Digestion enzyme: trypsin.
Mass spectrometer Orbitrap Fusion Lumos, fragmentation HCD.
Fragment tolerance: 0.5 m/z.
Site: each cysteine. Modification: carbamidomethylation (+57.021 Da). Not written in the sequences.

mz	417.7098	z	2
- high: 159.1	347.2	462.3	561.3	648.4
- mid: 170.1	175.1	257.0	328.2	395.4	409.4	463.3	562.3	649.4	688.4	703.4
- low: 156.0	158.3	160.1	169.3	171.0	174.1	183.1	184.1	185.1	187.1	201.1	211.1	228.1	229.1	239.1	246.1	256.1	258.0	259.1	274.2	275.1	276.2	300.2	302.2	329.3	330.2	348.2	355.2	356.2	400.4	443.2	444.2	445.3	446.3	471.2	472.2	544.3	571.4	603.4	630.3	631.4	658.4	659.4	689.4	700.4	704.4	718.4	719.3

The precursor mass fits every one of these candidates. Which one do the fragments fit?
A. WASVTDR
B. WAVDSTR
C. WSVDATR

Chosen: C (WSVDATR).

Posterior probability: 99%
Ions assigned:
- 175.1: y1
- 246.1: a2
- 256.1: b2-18
- 259.1: y2-17
- 274.2: b2
- 276.2: y2
- 347.2: y3
- 355.2: b3-18
- 444.2: y4-18
- 445.3: y4-17
- 446.3: y4-17 isotope
- 462.3: y4
- 463.3: y4 isotope
- 544.3: y5-17
- 561.3: y5
- 562.3: y5 isotope
- 630.3: y6-18
- 648.4: y6
- 649.4: y6 isotope